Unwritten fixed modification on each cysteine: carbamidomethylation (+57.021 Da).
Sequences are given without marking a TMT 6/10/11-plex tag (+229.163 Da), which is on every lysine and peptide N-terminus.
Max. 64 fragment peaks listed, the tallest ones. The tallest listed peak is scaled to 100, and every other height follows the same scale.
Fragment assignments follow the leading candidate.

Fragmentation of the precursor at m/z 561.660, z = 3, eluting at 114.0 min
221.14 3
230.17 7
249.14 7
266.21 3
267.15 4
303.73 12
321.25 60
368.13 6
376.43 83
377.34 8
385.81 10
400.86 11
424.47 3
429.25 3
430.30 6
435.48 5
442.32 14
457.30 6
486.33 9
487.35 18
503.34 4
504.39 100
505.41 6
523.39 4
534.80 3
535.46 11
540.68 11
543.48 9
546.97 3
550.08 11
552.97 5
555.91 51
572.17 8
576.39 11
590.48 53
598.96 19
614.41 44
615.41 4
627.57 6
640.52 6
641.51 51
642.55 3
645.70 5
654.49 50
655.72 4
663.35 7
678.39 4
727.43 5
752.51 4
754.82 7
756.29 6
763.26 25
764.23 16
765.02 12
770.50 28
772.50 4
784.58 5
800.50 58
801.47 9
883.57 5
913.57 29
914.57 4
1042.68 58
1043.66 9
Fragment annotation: {"376.43": "y1 +K", "504.39": "y2 +Q", "641.51": "y3 +H", "321.25": "y3²⁺", "770.50": "y4 +E", "385.81": "y4²⁺", "883.57": "y5 +L", "442.32": "y5²⁺", "535.46": "y6²⁺ +W", "627.57": "y8²⁺ +LA", "430.30": "b2 +AE", "543.48": "b3 +L", "614.41": "b4 +A", "800.50": "b5 +W", "400.86": "b5²⁺", "913.57": "b6 +L", "457.30": "b6²⁺", "1042.68": "b7 +E", "590.48": "b8²⁺ +H", "654.49": "b9²⁺ +Q", "486.33": "y2-H2O", "487.35": "y2-NH3", "752.51": "y4-H2O", "555.91": "precursor-H2O³⁺", "377.34": "y1 M+1", "505.41": "y2 M+1", "615.41": "b4 M+1", "642.55": "y3 M+1", "801.47": "b5 M+1", "914.57": "b6 M+1", "1043.66": "b7 M+1"}
Ranked matches:
* AELAWLEHQK - confident, 99%
Modified residues: only the fixed ones | Calculated monoisotopic mass: 1681.9557 Da | Backbone bonds with an ion: 8 of 9 | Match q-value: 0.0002

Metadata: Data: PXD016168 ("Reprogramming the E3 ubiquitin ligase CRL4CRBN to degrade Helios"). Sampled organism(s): Homo sapiens. Digestion: trypsin. How were the spectra acquired? On Orbitrap Fusion Lumos, using CID. MS2 resolution: low (0.5 m/z tolerance).